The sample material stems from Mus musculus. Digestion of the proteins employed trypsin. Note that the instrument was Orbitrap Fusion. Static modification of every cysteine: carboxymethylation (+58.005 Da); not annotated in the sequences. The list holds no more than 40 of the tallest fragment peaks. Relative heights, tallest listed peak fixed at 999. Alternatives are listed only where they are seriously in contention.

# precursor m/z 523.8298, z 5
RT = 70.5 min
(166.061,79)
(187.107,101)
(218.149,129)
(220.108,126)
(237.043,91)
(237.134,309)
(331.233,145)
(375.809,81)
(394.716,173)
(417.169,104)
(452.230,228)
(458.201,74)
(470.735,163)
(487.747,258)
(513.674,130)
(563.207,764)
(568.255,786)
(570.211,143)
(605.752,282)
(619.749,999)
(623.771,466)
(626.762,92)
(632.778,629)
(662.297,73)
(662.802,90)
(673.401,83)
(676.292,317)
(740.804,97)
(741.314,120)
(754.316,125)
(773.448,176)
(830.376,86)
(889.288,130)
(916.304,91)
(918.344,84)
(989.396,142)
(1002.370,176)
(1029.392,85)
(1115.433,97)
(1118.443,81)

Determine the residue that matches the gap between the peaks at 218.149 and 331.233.
The two peaks differ by 113.084; this matches leucine or isoleucine (L/I), residue mass 113.084.

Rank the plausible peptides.
VHKECCHGDLLECADDRADLAK
Assignment confidence: 0.99

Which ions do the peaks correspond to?
- y2+, 218.149
- b2+, 237.134
- y3+, 331.233
- b9+++, 375.809
- y7++, 394.716
- y8++, 452.230
- int(ADDR), 458.201
- y9++, 487.747
- b9++, 563.207
- y10++, 568.255
- b10++, 619.749
- y11-H2O++, 623.771
- y11++, 632.778
- y6+, 673.401
- b11++, 676.292
- b12++, 740.804

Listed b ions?
b2, b9, b10, b11 and b12.